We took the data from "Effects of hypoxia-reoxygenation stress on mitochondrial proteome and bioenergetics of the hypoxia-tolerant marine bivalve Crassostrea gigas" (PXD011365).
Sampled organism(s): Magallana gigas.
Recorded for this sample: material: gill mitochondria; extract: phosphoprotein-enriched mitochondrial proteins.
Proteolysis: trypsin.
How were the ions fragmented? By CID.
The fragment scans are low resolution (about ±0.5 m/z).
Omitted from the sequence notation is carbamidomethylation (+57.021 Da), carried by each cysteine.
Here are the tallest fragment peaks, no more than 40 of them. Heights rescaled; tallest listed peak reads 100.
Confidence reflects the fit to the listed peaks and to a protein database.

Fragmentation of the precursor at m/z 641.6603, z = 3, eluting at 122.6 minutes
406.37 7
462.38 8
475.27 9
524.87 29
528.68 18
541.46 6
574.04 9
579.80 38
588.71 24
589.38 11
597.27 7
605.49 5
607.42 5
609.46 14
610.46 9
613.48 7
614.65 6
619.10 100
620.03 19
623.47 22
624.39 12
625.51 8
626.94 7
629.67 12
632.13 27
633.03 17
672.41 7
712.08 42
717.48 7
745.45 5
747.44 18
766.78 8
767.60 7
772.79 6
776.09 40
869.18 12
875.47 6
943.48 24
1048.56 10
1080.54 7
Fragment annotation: y4 475.27, y6 717.48, y9 1048.56, y9^2 524.87, y12^2 712.08, y13^2 776.09, y14^2 869.18, y14^3 579.80, b6 747.44, b7 875.47, y10^2 or y5 588.71
Candidate sequences: {"DAWQFVKPYAEIAQEK": "99%"}
Chemical formula: C90H131N21O26; Monoisotopic mass: 1921.9574 Da; Mass error: +0.9 ppm; Cleavages seen: 7 of 15; Measured neutral mass: 1921.959 Da; Residues whose order the peaks leave open: D1-A2, F5-V6, P8-A10, E11-I12, A13-K16